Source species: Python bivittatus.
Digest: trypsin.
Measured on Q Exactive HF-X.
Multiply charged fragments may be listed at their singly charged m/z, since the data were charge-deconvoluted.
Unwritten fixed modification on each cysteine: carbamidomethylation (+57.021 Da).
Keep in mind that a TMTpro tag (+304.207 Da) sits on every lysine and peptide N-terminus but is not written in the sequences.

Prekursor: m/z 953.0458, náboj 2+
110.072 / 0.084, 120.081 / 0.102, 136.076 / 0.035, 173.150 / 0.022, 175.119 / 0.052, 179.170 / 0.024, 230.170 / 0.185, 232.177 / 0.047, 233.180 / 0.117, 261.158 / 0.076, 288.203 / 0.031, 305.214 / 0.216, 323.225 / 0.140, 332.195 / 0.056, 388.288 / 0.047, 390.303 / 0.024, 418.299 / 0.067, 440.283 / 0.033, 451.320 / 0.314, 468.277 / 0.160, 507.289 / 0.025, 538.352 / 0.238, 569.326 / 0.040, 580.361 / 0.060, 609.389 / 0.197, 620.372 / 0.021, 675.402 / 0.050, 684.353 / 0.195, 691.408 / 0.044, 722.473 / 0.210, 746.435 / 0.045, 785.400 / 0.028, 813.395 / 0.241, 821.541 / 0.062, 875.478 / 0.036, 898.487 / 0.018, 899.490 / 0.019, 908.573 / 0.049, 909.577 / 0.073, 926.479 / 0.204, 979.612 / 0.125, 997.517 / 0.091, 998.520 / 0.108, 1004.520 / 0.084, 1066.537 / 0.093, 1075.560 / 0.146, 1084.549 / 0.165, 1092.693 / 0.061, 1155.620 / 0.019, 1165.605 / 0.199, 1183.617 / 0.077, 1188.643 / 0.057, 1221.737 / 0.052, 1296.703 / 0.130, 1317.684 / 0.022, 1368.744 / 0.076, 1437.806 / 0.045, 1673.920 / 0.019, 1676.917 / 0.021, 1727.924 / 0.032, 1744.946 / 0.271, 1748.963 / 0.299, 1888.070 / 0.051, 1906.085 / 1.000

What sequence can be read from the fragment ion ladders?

Precursor (2+) at m/z 953.0458: neutral mass 1904.077 Da.

The y series goes from the C-terminus, and its starting value is water plus a proton (19.018):
y1 451.320: +432.302 = K(+304.21)
y2 538.352: +87.032 = S
y3 609.389: +71.037 = A
y4 722.473: +113.084 = L/I
y5 821.541: +99.068 = V
y6 908.573: +87.032 = S
y7 979.612: +71.039 = A
y8 1092.693: +113.081 = L/I
y9 1221.737: +129.044 = E
y11 1437.806: +216.069 = a gap, perhaps D + T, or E + S
Between the last y ion and the whole peptide (MH+): 467.28 = Y with the terminal +304.21

b ions: N-terminus first, starting mass one proton (1.007):
b1 468.277: +467.270 = Y with the terminal +304.21
b2 569.326: +101.049 = T
b3 684.353: +115.027 = D
b4 813.395: +129.042 = E
b5 926.479: +113.084 = L/I
b6 997.517: +71.038 = A
b7 1084.549: +87.032 = S
b8 1183.617: +99.068 = V
b9 1296.703: +113.086 = L/I
From the end of the b ladder to the whole peptide (MH+, less water): 590.37 = a gap, left open

For the matched peptide, YTDEIASVLASK, the calculated mass is 1904.075 Da. Note that the steps do not separate L from I.

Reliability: firm, 99%
Fragment ions: 136.076 imm. Y, 305.214 whole tag, 440.283 a(1), 451.320 y(1), 468.277 b(1), 538.352 y(2), 569.326 b(2), 609.389 y(3), 684.353 b(3), 722.473 y(4), 785.400 a(4), 813.395 b(4), 821.541 y(5), 898.487 a(5), 899.490 a(5) 13C, 908.573 y(6), 926.479 b(5), 979.612 y(7), 997.517 b(6), 998.520 b(6) 13C, 1066.537 b(7)-H2O, 1084.549 b(7), 1092.693 y(8), 1155.620 a(8), 1165.605 b(8)-H2O, 1183.617 b(8), 1221.737 y(9), 1296.703 b(9), 1437.806 y(11)